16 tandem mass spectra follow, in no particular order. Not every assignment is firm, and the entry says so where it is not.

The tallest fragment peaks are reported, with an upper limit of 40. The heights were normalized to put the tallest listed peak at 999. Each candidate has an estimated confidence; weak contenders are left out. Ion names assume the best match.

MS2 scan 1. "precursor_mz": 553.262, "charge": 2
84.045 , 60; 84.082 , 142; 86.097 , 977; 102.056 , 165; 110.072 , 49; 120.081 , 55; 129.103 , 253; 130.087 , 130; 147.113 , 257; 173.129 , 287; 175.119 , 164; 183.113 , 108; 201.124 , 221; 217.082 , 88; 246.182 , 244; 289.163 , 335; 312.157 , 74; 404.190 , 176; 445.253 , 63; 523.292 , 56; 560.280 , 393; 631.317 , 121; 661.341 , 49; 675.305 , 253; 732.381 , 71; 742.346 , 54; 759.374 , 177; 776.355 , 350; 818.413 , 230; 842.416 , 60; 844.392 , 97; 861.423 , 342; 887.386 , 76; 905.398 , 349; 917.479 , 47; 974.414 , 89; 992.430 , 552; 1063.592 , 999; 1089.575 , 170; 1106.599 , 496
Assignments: {"175.119": "y1", "289.163": "y2", "404.190": "y3", "560.280": "y5", "675.305": "y6", "776.355": "y7", "905.398": "y8", "992.430": "y9", "201.124": "b2", "887.386": "y8-H2O", "974.414": "y9-H2O", "183.113": "b2-H2O", "312.157": "b3-H2O", "173.129": "a2", "217.082": "int(SE)", "84.045": "imm(E-H2O)", "86.097": "imm(L/I)", "102.056": "imm(E)"}
Peptide candidates:
  ISETDGVN[Deamidated]NR, probability 0.90
  ISETDGVNN[Deamidated]R, probability 0.10
The fragments leave the site open.
Elemental formula: C43H72N14O20
Theoretical neutral mass: 1104.5047 Da
Matched intensity: 53%
Backbone bonds with an ion: 8 of 9
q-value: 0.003

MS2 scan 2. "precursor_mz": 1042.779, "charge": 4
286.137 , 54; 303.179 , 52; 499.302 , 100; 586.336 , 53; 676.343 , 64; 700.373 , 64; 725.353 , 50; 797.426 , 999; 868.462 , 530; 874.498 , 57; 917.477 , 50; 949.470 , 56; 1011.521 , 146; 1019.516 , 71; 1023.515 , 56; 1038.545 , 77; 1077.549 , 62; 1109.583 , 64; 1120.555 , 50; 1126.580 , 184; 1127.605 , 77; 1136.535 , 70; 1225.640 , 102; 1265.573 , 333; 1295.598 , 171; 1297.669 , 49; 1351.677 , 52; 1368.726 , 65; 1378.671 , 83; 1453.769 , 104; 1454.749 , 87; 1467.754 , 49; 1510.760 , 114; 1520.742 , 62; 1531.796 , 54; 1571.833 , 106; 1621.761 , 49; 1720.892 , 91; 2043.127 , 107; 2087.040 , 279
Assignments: {"1011.521": "y9", "1571.833": "y14", "917.477": "y16 2+", "1136.535": "b10", "1265.573": "b11", "1378.671": "b12", "725.353": "b13 2+", "1520.742": "b14"}
Peptide candidates:
  GFEHIC[Carbamidomethyl]HALAEIAAQNDDVQIVYPVHLNPNVSEPVNR as its M+2 isotope, probability 0.50

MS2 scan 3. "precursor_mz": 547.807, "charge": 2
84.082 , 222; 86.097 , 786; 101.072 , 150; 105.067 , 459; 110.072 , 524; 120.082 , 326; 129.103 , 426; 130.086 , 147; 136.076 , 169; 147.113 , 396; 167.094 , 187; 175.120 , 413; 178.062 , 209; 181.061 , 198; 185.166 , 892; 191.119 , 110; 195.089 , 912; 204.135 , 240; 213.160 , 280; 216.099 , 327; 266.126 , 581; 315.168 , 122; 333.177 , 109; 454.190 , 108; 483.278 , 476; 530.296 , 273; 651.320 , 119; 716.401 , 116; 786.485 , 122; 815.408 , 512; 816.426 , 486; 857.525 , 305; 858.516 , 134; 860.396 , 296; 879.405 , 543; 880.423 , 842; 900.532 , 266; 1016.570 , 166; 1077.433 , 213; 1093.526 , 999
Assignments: {"175.120": "y1", "716.401": "y6", "900.532": "y8", "195.089": "b2", "266.126": "b3", "167.094": "a2", "86.097": "imm(L/I)", "110.072": "imm(H)"}
Peptide candidates:
  GHALEAVAK[Carbamyl]R, probability 0.40

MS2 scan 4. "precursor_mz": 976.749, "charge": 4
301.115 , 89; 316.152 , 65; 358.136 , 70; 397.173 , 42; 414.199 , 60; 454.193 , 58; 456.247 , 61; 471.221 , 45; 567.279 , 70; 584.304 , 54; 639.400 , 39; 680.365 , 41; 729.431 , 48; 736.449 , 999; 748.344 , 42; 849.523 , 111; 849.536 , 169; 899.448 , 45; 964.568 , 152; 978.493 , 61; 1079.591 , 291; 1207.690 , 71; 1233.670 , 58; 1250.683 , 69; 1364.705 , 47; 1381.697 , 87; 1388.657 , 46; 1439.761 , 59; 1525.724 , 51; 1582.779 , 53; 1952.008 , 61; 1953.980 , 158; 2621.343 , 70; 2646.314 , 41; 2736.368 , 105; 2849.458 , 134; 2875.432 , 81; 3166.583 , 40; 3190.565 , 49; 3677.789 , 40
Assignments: no ion series assigned
Peptide candidates: no peptide assigned

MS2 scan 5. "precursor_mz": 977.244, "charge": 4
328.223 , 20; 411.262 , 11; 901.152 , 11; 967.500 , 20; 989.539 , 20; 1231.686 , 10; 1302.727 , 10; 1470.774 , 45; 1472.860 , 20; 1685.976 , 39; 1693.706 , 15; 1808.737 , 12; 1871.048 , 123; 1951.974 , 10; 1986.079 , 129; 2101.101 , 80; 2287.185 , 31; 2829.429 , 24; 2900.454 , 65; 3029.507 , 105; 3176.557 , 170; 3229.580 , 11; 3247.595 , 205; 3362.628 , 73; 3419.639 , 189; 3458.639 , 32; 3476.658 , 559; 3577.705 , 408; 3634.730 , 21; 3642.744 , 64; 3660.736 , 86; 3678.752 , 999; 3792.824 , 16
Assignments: {"989.539": "y9", "1472.860": "y13", "1685.976": "y15", "1871.048": "y17", "1986.079": "y18", "2101.101": "y19", "2287.185": "y20", "2829.429": "y24", "2900.454": "y25", "967.500": "y25 3+", "3029.507": "y26", "3176.557": "y27", "3247.595": "y28", "3362.628": "y29", "3419.639": "y30", "3476.658": "y31", "3577.705": "y32", "3678.752": "y33", "328.223": "b3", "3229.580": "y28-H2O", "3458.639": "y31-H2O", "3660.736": "y33-H2O", "411.262": "b4-H2O"}
Peptide candidates:
  LITTGGDAFEAEREQWN[Deamidated]DANNVLTLRPGVVIGYER as its M+1 isotope, probability 0.75
  LITTGGDAFEAEREQWNDAN[Deamidated]NVLTLRPGVVIGYER as its M+1 isotope, probability 0.10

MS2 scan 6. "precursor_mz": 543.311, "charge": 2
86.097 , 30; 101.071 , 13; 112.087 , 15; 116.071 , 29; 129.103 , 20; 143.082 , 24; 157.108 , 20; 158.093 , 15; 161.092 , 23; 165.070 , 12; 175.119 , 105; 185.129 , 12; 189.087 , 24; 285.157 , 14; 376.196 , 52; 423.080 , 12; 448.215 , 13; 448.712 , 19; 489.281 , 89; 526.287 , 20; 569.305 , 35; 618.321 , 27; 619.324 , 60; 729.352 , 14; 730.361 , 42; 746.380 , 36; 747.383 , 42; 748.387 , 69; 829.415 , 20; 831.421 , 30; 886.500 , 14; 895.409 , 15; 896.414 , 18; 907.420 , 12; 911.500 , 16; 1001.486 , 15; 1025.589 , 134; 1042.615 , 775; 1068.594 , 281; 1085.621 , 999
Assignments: no ion series assigned
Peptide candidates: unknown

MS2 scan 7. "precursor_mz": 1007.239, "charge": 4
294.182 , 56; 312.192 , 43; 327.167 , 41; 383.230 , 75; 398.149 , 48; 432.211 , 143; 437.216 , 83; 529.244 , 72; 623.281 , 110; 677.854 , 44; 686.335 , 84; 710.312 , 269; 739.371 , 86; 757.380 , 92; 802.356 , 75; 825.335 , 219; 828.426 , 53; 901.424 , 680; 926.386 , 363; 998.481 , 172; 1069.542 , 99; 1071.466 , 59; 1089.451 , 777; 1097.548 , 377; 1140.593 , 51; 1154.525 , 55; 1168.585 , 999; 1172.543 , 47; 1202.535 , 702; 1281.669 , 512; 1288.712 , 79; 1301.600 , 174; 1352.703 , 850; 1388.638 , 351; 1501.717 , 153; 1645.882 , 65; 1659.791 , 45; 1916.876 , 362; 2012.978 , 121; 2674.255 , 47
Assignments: {"437.216": "y3", "623.281": "y5", "710.312": "y6", "825.335": "y7", "926.386": "y8", "1089.451": "y9", "1202.535": "y10", "1301.600": "y11", "1388.638": "y12", "1501.717": "y13", "1659.791": "y15", "1916.876": "y17", "802.356": "b7", "901.424": "b8", "998.481": "b9", "1097.548": "b10", "1168.585": "b11", "1281.669": "b12", "1352.703": "b13", "1288.712": "b13-CH4SO", "1645.882": "b16-H2O", "1140.593": "a11", "2012.978": "parent 2+", "294.182": "int(PTI-H2O)", "312.192": "int(PTI)", "383.230": "int(IAPT)", "529.244": "int(PC[Carbamidomethyl]SAL)"}
Peptide candidates:
  ALAHFM[Oxidation]DVPVAIAPTIASTDAPC[Carbamidomethyl]SALSVIYTDSGEFDR as its M+1 isotope, probability 0.98
Elemental formula: C177H274N44O59S2
Theoretical neutral mass: 4023.9234 Da
Matched intensity: 90%
Backbone bonds with an ion: 19 of 37
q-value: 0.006

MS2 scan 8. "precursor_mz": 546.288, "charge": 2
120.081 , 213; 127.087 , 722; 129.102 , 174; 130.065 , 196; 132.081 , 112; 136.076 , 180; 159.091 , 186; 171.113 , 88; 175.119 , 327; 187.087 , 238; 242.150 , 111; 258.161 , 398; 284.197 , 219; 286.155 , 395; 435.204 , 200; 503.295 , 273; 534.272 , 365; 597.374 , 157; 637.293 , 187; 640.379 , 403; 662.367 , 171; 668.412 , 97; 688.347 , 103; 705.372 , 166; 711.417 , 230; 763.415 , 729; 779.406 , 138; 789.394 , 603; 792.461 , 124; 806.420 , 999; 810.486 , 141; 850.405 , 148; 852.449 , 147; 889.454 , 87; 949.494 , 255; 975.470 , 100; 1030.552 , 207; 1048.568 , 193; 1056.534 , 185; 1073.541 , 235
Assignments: {"175.119": "y1", "435.204": "y3", "534.272": "y4", "705.372": "y5", "806.420": "y6", "286.155": "b2", "688.347": "y5-NH3", "789.394": "y6-NH3", "975.470": "y7-NH3", "258.161": "a2", "159.091": "imm(W)"}
Peptide candidates:
  VWTK[Carbamyl]VMER, probability 0.90
Elemental formula: C48H78N14O13S
Theoretical neutral mass: 1090.5593 Da
Matched intensity: 38%
Backbone bonds with an ion: 5 of 7
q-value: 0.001

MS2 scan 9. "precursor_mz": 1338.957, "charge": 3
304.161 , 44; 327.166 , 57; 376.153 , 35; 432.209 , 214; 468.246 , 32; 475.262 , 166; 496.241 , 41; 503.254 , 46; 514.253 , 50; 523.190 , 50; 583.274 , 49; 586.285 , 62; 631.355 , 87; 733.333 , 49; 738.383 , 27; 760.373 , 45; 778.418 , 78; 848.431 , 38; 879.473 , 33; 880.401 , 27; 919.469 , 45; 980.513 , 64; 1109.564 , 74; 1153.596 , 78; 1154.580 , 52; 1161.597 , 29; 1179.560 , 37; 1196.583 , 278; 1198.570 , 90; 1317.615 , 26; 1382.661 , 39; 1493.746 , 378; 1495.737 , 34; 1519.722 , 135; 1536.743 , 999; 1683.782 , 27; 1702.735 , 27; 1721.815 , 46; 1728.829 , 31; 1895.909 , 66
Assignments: {"304.161": "y2", "475.262": "y3", "631.355": "y5", "778.418": "y6", "879.473": "y7", "980.513": "y8", "1109.564": "y9", "1196.583": "y10", "1382.661": "y11", "1536.743": "y13", "1683.782": "y14", "1728.829": "b16", "1179.560": "y10-NH3", "1519.722": "y13-NH3", "760.373": "y13-NH3 2+", "514.253": "b5-H2O", "468.246": "int(PLAAD)", "583.274": "int(PLAADD)"}
Peptide candidates:
  EVTTTPLAADDWEGIEPIYETM[Oxidation]PGWSETTFGVK[Carbamyl]ER, probability 0.40

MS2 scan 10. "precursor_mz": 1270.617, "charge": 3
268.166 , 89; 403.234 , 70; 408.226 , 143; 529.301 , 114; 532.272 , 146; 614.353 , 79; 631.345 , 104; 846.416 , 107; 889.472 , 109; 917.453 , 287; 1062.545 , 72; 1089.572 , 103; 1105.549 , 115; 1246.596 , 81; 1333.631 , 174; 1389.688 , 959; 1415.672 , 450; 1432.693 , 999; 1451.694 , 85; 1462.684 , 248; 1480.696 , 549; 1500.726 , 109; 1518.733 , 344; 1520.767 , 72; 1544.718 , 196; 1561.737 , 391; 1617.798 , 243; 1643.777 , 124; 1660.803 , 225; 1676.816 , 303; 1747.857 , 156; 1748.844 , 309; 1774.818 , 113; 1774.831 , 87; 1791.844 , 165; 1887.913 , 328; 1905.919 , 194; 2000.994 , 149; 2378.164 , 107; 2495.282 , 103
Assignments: {"403.234": "y3", "532.272": "y4", "631.345": "y5", "889.472": "y7", "1105.549": "y9", "1432.693": "y12", "1561.737": "y13", "1660.803": "y14", "1791.844": "y15", "846.416": "b7", "917.453": "b8", "1246.596": "b11", "1333.631": "b12", "1480.696": "b13", "1676.816": "b15", "1747.857": "b16", "1905.919": "b18", "2378.164": "b22", "1415.672": "y12-NH3", "1544.718": "y13-NH3", "1643.777": "y14-NH3", "1774.818": "y15-NH3", "1462.684": "b13-H2O", "1887.913": "b18-H2O", "2000.994": "b19-H2O", "268.166": "int(PVA)"}
Peptide candidates:
  LIDYGFHAPTMSFPVAGTLMVEPTESESK[Carbamyl]VELDR, probability 0.90
Elemental formula: C169H261N41O55S2
Theoretical neutral mass: 3808.8328 Da
Matched intensity: 68%
Backbone bonds with an ion: 17 of 33
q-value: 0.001

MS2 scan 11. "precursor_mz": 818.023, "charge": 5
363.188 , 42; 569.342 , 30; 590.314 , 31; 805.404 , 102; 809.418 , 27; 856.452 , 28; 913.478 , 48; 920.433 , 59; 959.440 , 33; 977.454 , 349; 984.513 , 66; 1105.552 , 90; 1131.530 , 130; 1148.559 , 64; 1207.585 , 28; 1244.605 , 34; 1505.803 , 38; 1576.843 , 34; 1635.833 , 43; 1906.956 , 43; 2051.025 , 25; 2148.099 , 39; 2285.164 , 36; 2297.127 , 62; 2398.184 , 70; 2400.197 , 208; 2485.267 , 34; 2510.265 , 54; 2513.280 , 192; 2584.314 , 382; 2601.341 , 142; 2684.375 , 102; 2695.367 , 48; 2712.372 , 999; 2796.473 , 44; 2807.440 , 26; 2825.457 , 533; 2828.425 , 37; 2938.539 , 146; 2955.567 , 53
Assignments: no ion series assigned
Peptide candidates: no reliable match

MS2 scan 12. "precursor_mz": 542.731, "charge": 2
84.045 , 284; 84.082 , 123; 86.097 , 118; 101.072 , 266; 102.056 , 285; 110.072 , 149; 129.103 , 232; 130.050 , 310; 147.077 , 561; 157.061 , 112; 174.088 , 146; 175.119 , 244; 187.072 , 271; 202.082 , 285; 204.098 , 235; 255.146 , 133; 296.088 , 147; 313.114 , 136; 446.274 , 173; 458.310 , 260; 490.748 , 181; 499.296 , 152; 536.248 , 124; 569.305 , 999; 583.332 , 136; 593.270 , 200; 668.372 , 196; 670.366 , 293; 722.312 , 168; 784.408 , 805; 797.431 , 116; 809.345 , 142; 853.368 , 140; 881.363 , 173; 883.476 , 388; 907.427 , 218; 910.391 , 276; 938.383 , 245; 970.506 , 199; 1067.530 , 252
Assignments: {"147.077": "y1", "593.270": "b4", "722.312": "b5", "809.345": "b6", "938.383": "b7", "130.050": "y1-NH3", "910.391": "a7", "84.045": "imm(E-H2O)", "101.072": "imm(Q)", "102.056": "imm(E)"}
Peptide candidates:
  RYTD[Carbamidomethyl]ESEQ, probability 0.55
  RYTDE[Carbamidomethyl]SEQ, probability 0.10
The fragments leave the site open.

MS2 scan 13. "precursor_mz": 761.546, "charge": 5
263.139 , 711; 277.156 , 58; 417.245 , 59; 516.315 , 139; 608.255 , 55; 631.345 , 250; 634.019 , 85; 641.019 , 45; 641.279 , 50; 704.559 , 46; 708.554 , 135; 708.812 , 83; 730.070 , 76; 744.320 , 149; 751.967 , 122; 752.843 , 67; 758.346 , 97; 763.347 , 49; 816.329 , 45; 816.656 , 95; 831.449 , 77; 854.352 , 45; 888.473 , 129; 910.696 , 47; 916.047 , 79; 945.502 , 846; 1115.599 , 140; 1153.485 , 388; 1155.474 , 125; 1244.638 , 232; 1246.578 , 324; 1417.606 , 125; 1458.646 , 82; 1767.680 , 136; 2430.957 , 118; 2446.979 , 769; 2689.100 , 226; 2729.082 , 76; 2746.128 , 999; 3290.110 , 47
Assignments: {"417.245": "y3", "516.315": "y4", "631.345": "y5", "831.449": "y7", "888.473": "y8", "945.502": "y9", "1115.599": "y11", "1244.638": "y12", "1767.680": "b16", "2446.979": "b22", "816.329": "b22 3+", "2689.100": "b24", "2746.128": "b25", "916.047": "b25 3+", "2729.082": "b25-NH3"}
Peptide candidates:
  HNEAN[Deamidated]GEENRDGTNNNHSFNHGIEGLGGSLDVIER, probability 0.40
  HN[Deamidated]EANGEENRDGTNNNHSFNHGIEGLGGSLDVIER, probability 0.10
  HNEANGEENRDGTNNN[Deamidated]HSFNHGIEGLGGSLDVIER, probability 0.10
  HNEANGEENRDGTNN[Deamidated]NHSFNHGIEGLGGSLDVIER, probability 0.10
The fragments leave the site open.

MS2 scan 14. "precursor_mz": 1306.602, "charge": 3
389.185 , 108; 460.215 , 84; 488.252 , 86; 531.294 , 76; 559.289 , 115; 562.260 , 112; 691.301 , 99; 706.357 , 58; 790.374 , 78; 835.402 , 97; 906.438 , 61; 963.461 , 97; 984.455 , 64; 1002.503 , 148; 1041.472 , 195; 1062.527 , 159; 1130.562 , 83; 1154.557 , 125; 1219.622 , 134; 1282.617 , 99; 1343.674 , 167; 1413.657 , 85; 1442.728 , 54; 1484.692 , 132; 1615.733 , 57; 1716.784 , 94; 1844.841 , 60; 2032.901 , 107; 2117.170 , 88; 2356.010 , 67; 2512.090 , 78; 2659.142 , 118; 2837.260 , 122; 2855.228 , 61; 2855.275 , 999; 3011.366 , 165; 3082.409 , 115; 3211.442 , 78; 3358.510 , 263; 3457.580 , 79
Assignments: {"562.260": "y5", "691.301": "y6", "790.374": "y7", "984.455": "y9", "1041.472": "y10", "1154.557": "y11", "1282.617": "y12", "1413.657": "y13", "1484.692": "y14", "1615.733": "y15", "1716.784": "y16", "1844.841": "y17", "2032.901": "y19", "2356.010": "y21", "2512.090": "y23", "2659.142": "y24", "2855.275": "y26", "3011.366": "y28", "3082.409": "y29", "3211.442": "y30", "3358.510": "y31", "3457.580": "y32", "460.215": "b4", "559.289": "b5", "706.357": "b6", "835.402": "b7", "906.438": "b8", "963.461": "b9", "1062.527": "b10", "2837.260": "y26-H2O", "531.294": "a5", "389.185": "int(PQY)", "488.252": "int(PQYV)"}
Peptide candidates:
  APQYVFEAGVPVFGVC[Carbamidomethyl]YGMQTMAMQLGGHVEGSNER as its M+1 isotope, probability 0.99
Elemental formula: C171H258N46O52S4
Theoretical neutral mass: 3915.7841 Da
Matched intensity: 86%
Backbone bonds with an ion: 23 of 35
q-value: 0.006

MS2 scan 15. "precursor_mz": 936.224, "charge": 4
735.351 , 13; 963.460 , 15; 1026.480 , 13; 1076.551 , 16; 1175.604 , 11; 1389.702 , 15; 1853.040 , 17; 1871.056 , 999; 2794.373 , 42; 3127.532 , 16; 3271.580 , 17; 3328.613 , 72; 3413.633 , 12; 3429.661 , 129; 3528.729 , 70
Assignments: {"735.351": "y6", "963.460": "y8", "1076.551": "y9", "1175.604": "y10", "1389.702": "y12", "2794.373": "y25", "3127.532": "y28", "3271.580": "y30", "3328.613": "y31", "3429.661": "y32", "3528.729": "y33"}
Peptide candidates:
  VLVTGGSGYIGSHTC[Carbamidomethyl]VQLLQSGHDVVILDNLC[Carbamidomethyl]NSK as its M+1 isotope, probability 0.90
Elemental formula: C160H262N46O53S2
Theoretical neutral mass: 3739.8662 Da
Matched intensity: 29%
Backbone bonds with an ion: 11 of 34
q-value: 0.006

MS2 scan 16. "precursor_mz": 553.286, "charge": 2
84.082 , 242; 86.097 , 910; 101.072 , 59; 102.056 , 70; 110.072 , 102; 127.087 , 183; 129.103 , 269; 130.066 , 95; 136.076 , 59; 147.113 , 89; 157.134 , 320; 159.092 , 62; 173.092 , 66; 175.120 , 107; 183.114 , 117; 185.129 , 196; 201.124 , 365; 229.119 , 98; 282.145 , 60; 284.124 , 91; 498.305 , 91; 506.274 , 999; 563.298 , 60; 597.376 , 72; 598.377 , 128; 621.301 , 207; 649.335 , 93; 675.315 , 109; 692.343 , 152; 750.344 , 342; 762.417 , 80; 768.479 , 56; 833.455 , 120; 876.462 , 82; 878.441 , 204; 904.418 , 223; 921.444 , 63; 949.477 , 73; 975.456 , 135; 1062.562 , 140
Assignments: {"175.120": "y1", "506.274": "y4", "621.301": "y5", "750.344": "y6", "921.444": "y7", "185.129": "b2", "904.418": "y7-NH3", "975.456": "y8-NH3", "157.134": "a2", "86.097": "imm(L/I)", "102.056": "imm(E)"}
Peptide candidates:
  LAK[Carbamyl]EDPSFR, probability 0.90
Elemental formula: C48H76N14O16
Theoretical neutral mass: 1104.5564 Da
Matched intensity: 51%
Backbone bonds with an ion: 5 of 8
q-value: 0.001

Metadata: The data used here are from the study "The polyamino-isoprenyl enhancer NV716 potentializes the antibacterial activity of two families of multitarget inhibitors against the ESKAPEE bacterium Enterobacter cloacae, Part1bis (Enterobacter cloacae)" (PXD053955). Species: Enterobacter cloacae. The study tests whether the membrane-permeabilizing enhancer NV716 lets oxadiazolone (OX) and cyclipostin/cyclophostin (CyC) inhibitors act on Enterobacter cloacae. It identifies their protein targets by click-chemistry activity-based protein profiling. Cultures were treated with alkyne probes iBPyneOX or CyC32yne plus NV716, or DMSO plus NV716 as the control. Biotin-clicked proteins were enriched on streptavidin and compared by label-free quantification. The protease used was trypsin. Note that the instrument was Q Exactive Plus. These are deconvoluted peaks, so an ion of higher charge, the precursor included, can appear at its 1+ m/z.